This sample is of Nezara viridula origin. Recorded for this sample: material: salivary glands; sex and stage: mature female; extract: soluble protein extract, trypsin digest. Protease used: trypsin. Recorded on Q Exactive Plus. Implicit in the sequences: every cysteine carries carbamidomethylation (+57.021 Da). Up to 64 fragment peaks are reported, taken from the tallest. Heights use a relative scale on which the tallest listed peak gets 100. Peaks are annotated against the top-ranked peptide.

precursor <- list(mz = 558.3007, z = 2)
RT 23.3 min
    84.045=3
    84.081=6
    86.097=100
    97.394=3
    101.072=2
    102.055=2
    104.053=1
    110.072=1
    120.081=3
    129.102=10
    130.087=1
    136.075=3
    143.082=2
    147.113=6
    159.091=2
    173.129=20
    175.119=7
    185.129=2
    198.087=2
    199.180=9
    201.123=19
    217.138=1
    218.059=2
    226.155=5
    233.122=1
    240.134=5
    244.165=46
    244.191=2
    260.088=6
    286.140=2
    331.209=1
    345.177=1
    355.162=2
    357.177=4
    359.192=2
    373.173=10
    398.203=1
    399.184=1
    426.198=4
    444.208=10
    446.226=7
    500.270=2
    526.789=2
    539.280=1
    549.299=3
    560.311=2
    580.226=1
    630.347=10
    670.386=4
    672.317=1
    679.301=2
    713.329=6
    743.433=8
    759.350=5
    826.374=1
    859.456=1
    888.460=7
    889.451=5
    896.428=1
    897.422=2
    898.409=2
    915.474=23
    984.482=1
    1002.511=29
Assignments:
| m/z | ion |
|---|---|
| 84.081 | imm. K-NH3 |
| 86.097 | imm. L/I |
| 129.102 | y1-H2O |
| 130.087 | y1-NH3 |
| 147.113 | y1 |
| 173.129 | a2 |
| 185.129 | LA internal |
| 201.123 | b2 |
| 226.155 | y2-H2O |
| 240.134 | b3-H2O |
| 244.165 | y2 |
| 260.088 | SGD internal |
| 286.140 | GDL internal |
| 345.177 | a4 |
| 355.162 | b4-H2O |
| 357.177 | GDLA internal |
| 359.192 | y3 |
| 373.173 | b4 |
| 446.226 | y4 |
| 539.280 | b6-H2O |
| 549.299 | p-H2O++ |
| 630.347 | y6 |
| 743.433 | y7 |
| 915.474 | y9 |
| 1002.511 | y10 |
Putative peptide: ISGDLAISDPK
Reliability: 0.99
Modified residues: none
Formula: C48H82N12O18
Calculated mass: 1114.5870 Da
Mass error: -0.1 ppm
Share of listed intensity explained: 75%
Backbone bonds with an ion: 8 of 10
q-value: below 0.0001
Source protein: Enoyl reductase (ER) domain-containing protein (NEZAVI_LOCUS2658, A0A9P0GXR1)
Measured neutral mass: 1114.587 Da
Order taken from the database: G3-D4, A6-I7